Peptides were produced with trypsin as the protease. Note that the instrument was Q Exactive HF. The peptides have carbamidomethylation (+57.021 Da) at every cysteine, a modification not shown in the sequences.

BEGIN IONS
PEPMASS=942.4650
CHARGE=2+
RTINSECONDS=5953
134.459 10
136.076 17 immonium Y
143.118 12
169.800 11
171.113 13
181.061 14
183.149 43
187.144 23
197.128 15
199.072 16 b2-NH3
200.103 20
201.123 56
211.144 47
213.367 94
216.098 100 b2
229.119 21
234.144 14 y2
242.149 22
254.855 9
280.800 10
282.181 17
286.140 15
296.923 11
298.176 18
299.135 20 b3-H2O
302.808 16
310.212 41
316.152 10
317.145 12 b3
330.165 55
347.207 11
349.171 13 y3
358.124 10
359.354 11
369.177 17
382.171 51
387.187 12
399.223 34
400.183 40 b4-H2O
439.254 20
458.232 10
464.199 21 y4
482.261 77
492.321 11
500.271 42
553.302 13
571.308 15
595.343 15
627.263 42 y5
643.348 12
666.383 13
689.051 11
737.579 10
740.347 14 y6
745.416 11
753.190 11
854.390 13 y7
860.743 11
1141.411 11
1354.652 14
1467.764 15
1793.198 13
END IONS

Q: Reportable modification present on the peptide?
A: Modifications to report: none.

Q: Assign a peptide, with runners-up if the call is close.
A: SQTTIAEVISNLYDDSK
P(correct): 99%

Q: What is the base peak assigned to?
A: The signal at m/z 216.098 corresponds to b2, namely the first 2 residues (SQ), charge 1+.